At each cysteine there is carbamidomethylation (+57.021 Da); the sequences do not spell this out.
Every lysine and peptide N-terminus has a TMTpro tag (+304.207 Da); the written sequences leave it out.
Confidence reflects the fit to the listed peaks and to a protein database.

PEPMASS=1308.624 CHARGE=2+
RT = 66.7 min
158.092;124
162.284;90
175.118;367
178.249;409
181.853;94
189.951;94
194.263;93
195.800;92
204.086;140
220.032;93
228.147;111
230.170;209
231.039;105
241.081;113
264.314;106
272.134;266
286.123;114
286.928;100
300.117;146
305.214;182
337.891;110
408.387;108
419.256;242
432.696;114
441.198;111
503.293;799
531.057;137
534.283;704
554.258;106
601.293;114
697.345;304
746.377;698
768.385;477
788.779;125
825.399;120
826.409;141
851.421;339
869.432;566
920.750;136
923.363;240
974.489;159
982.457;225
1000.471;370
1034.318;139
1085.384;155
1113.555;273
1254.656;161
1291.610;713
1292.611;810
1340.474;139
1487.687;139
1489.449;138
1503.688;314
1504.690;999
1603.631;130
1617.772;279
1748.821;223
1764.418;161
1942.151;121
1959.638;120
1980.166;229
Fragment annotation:
175.118  y1 +R
503.293  y4 +TIN
746.377  y6 +QD
974.489  y8 +ID
1291.610  y11 +STE
1503.688  y13 +PD
419.256  b1 +N
534.283  b2 +D
697.345  b3 +Y
768.385  b4 +A
869.432  b5 +T
1000.471  b6 +M
1113.555  b7 +L
158.092  y1-NH3
272.134  y2-NH3
601.293  y5-NH3
851.421  b5-H2O
982.457  b6-H2O
300.117  int. PDS
305.214  tag ion
1292.611  y11 13C
Proposed sequence: NDYATMLPDSTEIDQDTINR [confident, 99%]
Mods: only the fixed ones; Molecular formula: C103[13C]7H175N27[15N]2O42S; Calculated mass: 2615.2346 Da; Explained intensity: 56%; Backbone bonds with an ion: 12 of 19; Species: Homo sapiens; Measured neutral mass: 2615.233 Da; Order not fixed by the main ion series: P8-D9, S10-E12, I13-D14, Q15-D16, T17-N19

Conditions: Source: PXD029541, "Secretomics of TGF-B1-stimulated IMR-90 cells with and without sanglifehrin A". Taxonomy: Homo sapiens. The sample: strain: IMR-90; material: lung fibroblast culture supernatant (secretome); method: TMT multiplexed, Orbitrap Fusion Lumos; extract: tryptic peptides. The peptides come from proteins digested with trypsin.